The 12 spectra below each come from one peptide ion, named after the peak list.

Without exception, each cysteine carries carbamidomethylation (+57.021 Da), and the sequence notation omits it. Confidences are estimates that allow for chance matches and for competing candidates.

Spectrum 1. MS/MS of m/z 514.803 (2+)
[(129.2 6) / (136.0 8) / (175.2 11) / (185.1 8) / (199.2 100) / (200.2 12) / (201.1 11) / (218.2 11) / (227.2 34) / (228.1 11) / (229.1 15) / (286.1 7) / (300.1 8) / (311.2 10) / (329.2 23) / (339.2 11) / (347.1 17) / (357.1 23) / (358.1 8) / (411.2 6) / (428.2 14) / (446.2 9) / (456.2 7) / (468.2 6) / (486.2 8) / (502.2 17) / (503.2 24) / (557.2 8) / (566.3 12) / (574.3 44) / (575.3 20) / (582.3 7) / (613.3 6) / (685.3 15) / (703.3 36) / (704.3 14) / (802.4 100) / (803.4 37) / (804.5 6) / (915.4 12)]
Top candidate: IIVEAGVEAK (confidence 0.99)
Marked peaks:
m/z 129.2: y1-H2O
m/z 199.2: a2
m/z 218.2: y2
m/z 227.2: b2
m/z 329.2: y3-H2O
m/z 347.1: y3
m/z 428.2: y4-H2O
m/z 446.2: y4
m/z 486.2: y5-NH3
m/z 503.2: y5
m/z 557.2: y6-NH3
m/z 574.3: y6
m/z 575.3: y6 isotope
m/z 685.3: y7-H2O
m/z 703.3: y7
m/z 704.3: y7 isotope
m/z 802.4: y8
m/z 803.4: y8 isotope
m/z 915.4: y9

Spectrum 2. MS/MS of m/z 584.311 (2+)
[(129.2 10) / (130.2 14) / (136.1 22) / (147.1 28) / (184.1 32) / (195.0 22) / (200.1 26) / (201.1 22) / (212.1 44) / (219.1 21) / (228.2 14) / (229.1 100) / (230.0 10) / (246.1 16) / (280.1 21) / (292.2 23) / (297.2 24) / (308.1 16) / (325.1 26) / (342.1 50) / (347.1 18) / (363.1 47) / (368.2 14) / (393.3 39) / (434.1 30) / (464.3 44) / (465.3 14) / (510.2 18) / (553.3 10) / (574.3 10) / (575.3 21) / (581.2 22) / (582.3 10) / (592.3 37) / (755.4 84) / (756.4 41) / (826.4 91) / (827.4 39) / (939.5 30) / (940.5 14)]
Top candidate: NNLAYQAFVK (confidence 0.99)
Marked peaks:
m/z 136.1: imm Y
m/z 147.1: y1
m/z 212.1: b2-NH3
m/z 228.2: y2-H2O
m/z 229.1: b2
m/z 246.1: y2
m/z 325.1: b3-NH3
m/z 342.1: b3
m/z 393.3: y3
m/z 464.3: y4
m/z 465.3: y4 isotope
m/z 574.3: y5-H2O
m/z 575.3: p-H2O 2+
m/z 592.3: y5
m/z 755.4: y6
m/z 756.4: y6 isotope
m/z 826.4: y7
m/z 827.4: y7 isotope
m/z 939.5: y8
m/z 940.5: y8 isotope

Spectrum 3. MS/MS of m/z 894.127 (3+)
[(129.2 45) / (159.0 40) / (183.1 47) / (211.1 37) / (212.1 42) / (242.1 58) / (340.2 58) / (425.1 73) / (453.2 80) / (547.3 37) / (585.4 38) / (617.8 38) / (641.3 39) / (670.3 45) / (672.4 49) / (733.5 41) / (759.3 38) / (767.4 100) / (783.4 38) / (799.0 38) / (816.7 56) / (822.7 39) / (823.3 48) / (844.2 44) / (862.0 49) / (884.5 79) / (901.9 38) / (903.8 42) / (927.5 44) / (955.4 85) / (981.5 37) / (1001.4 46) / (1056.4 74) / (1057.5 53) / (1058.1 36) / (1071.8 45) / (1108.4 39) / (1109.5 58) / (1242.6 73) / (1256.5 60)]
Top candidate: [Gln->pyro-Glu]-QEVIQVSSKPM[Oxidation]IVWTATLSSDHPK (confidence 0.90)
Marked peaks:
m/z 159.0: imm W
m/z 340.2: b3
m/z 453.2: b4
m/z 670.3: y6
m/z 767.4: b7
m/z 783.4: y7
m/z 884.5: y8
m/z 955.4: y9
m/z 1001.4: y18 2+
m/z 1056.4: y10
m/z 1057.5: y10 isotope
m/z 1242.6: y11

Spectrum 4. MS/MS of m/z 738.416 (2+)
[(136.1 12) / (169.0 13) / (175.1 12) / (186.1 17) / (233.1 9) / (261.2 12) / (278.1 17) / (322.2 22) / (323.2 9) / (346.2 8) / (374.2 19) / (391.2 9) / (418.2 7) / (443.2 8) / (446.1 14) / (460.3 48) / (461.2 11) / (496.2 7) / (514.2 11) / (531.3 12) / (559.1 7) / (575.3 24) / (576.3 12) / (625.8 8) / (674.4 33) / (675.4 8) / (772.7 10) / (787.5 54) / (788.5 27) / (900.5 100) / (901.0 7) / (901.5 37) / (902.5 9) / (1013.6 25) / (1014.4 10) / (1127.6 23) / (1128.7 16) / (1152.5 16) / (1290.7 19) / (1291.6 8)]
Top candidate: GQYNILLVDAITR (confidence 0.99)
Marked peaks:
m/z 136.1: imm Y
m/z 169.0: b2-NH3
m/z 175.1: y1
m/z 186.1: b2
m/z 443.2: y4-NH3
m/z 446.1: b4-NH3
m/z 460.3: y4
m/z 461.2: y4 isotope
m/z 559.1: b5-NH3
m/z 575.3: y5
m/z 576.3: b5
m/z 674.4: y6
m/z 675.4: y6 isotope
m/z 787.5: y7
m/z 788.5: y7 isotope
m/z 900.5: y8
m/z 1013.6: y9
m/z 1014.4: y9 isotope
m/z 1127.6: y10
m/z 1128.7: y10 isotope
m/z 1290.7: y11
m/z 1291.6: y11 isotope

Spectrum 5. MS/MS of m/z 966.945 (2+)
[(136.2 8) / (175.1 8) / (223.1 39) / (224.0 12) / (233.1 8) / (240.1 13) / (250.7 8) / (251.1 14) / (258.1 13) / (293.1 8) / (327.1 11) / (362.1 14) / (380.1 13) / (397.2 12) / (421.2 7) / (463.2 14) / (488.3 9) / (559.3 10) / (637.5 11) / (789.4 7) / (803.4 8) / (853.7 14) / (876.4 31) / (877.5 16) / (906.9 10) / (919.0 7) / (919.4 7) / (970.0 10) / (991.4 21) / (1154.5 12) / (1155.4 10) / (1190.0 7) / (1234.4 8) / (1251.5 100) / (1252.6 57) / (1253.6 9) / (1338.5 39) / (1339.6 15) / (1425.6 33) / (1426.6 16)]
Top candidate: SYEQSSPYDSTEASLIR (confidence 0.99)
Marked peaks:
m/z 175.1: y1
m/z 223.1: a2
m/z 233.1: b2-H2O
m/z 251.1: b2
m/z 362.1: b3-H2O
m/z 380.1: b3
m/z 488.3: y4
m/z 559.3: y5
m/z 789.4: y7
m/z 876.4: y8
m/z 877.5: y8 isotope
m/z 991.4: y9
m/z 1154.5: y10
m/z 1155.4: y10 isotope
m/z 1251.5: y11
m/z 1252.6: y11 isotope
m/z 1338.5: y12
m/z 1339.6: y12 isotope
m/z 1425.6: y13
m/z 1426.6: y13 isotope

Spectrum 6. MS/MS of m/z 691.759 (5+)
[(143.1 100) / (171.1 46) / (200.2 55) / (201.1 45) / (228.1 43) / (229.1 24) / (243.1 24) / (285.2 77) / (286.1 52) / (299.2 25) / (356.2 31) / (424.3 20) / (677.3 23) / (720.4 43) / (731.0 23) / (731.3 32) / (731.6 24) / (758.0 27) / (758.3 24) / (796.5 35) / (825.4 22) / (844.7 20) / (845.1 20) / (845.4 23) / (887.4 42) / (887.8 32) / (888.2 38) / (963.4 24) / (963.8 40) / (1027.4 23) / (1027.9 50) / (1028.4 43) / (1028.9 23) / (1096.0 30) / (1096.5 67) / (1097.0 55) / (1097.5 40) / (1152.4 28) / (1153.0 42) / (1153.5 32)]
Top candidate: GINLAVDLGANIIHCAACRPNQTGIGHEILEK (confidence 0.90)
Marked peaks:
m/z 143.1: a2
m/z 171.1: b2
m/z 285.2: b3
m/z 731.3: y19 3+
m/z 796.5: b8
m/z 825.4: y7
m/z 844.7: y22 3+
m/z 887.4: y24 3+
m/z 963.4: y26 3+
m/z 1027.9: y18 2+
m/z 1096.0: y19 2+ or y30 3+
m/z 1153.0: y20 2+

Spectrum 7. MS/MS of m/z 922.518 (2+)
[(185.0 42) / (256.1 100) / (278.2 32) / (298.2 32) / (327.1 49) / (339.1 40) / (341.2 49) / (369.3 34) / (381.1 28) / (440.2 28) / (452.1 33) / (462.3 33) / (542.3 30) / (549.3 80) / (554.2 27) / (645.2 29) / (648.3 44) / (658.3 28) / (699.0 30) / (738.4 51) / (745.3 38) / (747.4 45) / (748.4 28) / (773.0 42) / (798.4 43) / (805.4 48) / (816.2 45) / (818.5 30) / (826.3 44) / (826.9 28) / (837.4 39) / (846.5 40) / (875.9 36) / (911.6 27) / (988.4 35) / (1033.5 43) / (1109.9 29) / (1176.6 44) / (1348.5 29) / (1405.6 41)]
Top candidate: AALLATQNSQVVVSALMK (confidence 0.99)
Marked peaks:
m/z 256.1: b3
m/z 278.2: y2
m/z 341.2: a4
m/z 369.3: b4
m/z 440.2: b5
m/z 462.3: y4
m/z 549.3: y5
m/z 648.3: y6
m/z 738.4: y14 2+
m/z 747.4: y7
m/z 748.4: y7 isotope
m/z 846.5: y8

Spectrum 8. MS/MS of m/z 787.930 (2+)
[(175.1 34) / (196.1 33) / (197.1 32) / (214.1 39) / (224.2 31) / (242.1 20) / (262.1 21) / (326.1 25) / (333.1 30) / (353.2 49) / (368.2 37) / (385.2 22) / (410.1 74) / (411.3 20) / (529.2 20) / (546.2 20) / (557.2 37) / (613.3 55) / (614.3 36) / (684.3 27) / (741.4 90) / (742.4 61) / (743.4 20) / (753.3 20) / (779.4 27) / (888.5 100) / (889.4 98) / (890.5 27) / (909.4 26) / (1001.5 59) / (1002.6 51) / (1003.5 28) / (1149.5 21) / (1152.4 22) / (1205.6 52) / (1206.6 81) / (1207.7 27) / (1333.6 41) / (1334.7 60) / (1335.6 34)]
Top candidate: QLQGFLFGAPMPIR (confidence 0.99)
Marked peaks:
m/z 175.1: y1
m/z 214.1: a2
m/z 224.2: b2-H2O
m/z 242.1: b2
m/z 353.2: b3-NH3
m/z 368.2: y3-NH3
m/z 385.2: y3
m/z 410.1: b4-NH3
m/z 411.3: b4-NH3 isotope
m/z 546.2: a5
m/z 557.2: b5-NH3
m/z 613.3: y5
m/z 684.3: y6
m/z 741.4: y7
m/z 888.5: y8
m/z 1001.5: y9
m/z 1205.6: y11
m/z 1333.6: y12

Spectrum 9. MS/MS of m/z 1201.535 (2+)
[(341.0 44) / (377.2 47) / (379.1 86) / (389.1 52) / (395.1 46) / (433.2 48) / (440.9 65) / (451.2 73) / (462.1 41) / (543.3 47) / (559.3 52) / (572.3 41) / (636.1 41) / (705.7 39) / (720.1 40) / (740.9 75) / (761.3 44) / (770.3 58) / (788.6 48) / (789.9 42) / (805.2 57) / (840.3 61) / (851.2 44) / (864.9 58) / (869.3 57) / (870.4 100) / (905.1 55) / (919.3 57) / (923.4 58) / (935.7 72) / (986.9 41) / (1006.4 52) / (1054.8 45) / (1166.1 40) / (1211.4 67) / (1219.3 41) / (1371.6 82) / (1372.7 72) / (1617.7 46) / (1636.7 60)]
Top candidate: NYTCDITYATNSEVGFDYLR (confidence 0.90)
Marked peaks:
m/z 379.1: b3
m/z 433.2: y3-H2O
m/z 451.2: y3
m/z 636.1: b5-H2O
m/z 770.3: y6
m/z 840.3: a7
m/z 851.2: b7-NH3
m/z 869.3: y7
m/z 1371.6: y12
m/z 1372.7: y12 isotope

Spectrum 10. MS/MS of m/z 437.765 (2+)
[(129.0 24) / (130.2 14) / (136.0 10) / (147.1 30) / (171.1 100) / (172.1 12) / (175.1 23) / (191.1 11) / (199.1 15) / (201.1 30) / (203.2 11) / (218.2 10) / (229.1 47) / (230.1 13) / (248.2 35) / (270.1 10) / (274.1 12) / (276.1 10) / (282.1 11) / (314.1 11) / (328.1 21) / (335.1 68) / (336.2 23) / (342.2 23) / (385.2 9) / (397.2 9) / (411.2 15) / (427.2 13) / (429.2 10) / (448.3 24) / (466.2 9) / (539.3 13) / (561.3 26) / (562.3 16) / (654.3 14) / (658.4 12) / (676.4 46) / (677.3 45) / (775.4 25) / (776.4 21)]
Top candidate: VVDLLSTK (confidence 0.99)
Marked peaks:
m/z 129.0: y1-H2O
m/z 147.1: y1
m/z 171.1: a2
m/z 199.1: b2
m/z 248.2: y2
m/z 314.1: b3
m/z 335.1: y3
m/z 427.2: b4
m/z 448.3: y4
m/z 561.3: y5
m/z 658.4: y6-H2O
m/z 676.4: y6
m/z 775.4: y7

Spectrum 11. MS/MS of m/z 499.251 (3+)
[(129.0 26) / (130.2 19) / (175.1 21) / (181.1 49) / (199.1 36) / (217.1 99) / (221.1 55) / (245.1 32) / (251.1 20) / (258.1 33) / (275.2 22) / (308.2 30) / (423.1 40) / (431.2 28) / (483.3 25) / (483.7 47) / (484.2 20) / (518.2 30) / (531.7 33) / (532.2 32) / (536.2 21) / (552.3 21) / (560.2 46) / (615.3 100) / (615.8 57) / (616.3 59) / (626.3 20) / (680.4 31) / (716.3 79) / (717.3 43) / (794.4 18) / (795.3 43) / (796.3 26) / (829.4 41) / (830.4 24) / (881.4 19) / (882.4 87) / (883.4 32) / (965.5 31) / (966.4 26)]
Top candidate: DEDGIHITPSGVQK (confidence 0.99)
Marked peaks:
m/z 129.0: y1-H2O
m/z 217.1: a2
m/z 245.1: b2
m/z 275.2: y2
m/z 308.2: y6 2+
m/z 431.2: y4
m/z 483.7: y9 2+
m/z 518.2: y5
m/z 615.3: y6
m/z 626.3: y12 2+
m/z 716.3: y7
m/z 717.3: y7 isotope
m/z 829.4: y8
m/z 830.4: y8 isotope
m/z 881.4: b8

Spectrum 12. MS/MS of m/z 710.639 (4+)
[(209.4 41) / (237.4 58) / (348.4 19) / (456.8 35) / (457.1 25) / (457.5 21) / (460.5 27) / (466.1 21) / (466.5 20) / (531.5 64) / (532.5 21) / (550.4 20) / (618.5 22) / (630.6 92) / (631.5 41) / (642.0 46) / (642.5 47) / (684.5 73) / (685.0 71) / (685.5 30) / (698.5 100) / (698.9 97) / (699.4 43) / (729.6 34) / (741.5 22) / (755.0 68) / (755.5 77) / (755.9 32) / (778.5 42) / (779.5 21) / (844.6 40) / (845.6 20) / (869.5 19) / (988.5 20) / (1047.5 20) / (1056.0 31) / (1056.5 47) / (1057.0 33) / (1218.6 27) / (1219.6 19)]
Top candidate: HVEIALDHRPNIIIDDGSDVVATLVK (confidence 0.99)
Marked peaks:
m/z 209.4: a2
m/z 237.4: b2
m/z 348.4: b3-H2O
m/z 460.5: y4
m/z 466.5: y9 2+
m/z 531.5: y5
m/z 532.5: y5 isotope
m/z 550.4: b5
m/z 630.6: y6
m/z 631.5: y6 isotope
m/z 642.0: b11 2+
m/z 698.5: b12 2+
m/z 729.6: y7
m/z 755.0: b13 2+
m/z 778.5: b7
m/z 844.6: y8
m/z 845.6: y8 isotope
m/z 869.5: b15 2+
m/z 988.5: y10
m/z 1047.5: b19-H2O 2+ or b19-NH3 2+
m/z 1056.5: b19 2+
m/z 1218.6: y12
m/z 1219.6: y12 isotope

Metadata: Taxonomy: Trichodesmium erythraeum IMS101. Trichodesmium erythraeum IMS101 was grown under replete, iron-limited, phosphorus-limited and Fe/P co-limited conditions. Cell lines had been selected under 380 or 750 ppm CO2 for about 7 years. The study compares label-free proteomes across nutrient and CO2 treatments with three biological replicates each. Conditions of this sample: strain: IMS101. The proteins underwent trypsin digestion. Mass spectrometer: Orbitrap Fusion. Fragment masses are of low resolution, good to about 0.5 m/z.